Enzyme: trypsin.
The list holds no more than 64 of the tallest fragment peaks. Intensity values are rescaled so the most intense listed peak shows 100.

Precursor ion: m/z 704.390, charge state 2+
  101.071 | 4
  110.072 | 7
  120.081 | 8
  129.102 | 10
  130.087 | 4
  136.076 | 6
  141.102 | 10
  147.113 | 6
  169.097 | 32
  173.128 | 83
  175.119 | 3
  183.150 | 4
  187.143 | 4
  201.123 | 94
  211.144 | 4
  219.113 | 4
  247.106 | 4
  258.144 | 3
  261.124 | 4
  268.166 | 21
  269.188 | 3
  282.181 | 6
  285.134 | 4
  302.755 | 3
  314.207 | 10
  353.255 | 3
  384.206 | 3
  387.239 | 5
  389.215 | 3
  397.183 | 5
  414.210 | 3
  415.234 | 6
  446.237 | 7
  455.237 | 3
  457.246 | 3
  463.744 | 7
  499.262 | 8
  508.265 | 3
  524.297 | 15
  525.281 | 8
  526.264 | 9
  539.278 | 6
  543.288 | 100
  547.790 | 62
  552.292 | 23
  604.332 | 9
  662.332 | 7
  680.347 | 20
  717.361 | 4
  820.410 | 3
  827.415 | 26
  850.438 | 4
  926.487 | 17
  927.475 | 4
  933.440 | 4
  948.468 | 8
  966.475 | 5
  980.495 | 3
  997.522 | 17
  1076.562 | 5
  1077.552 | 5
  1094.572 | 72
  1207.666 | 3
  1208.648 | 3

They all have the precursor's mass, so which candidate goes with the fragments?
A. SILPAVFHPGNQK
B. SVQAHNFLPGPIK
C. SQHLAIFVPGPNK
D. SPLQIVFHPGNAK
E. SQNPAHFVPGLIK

Answer: A, SILPAVFHPGNQK.

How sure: secure, 99%
Ion assignments: 101.07 is Q immonium, 110.07 is H immonium, 120.08 is F immonium, 129.10 is y1-H2O, 130.09 is y1-NH3, 141.10 is internal PA-CO, 147.11 is y1, 169.10 is internal PA, 173.13 is a2, 183.15 is internal LP-CO, 201.12 is b2, 211.14 is internal LP, 258.14 is y2-NH3, 268.17 is internal PAV, 282.18 is internal LPA, 285.13 is internal FH, 314.21 is b3, 389.22 is y3, 397.18 is internal PGNQ, 414.21 is y7++, 415.23 is internal PAVF, 446.24 is y4, 455.24 is y8-NH3++, 463.74 is y8++, 499.26 is y9++, 526.26 is y5-NH3, 539.28 is y10-NH3++, 543.29 is y5, 547.79 is y10++, 552.29 is internal PAVFH, 604.33 is y11++, 680.35 is y6, 827.42 is y7, 926.49 is y8, 980.50 is y9-NH3, 997.52 is y9, 1077.55 is y10-NH3, 1094.57 is y10, 1207.67 is y11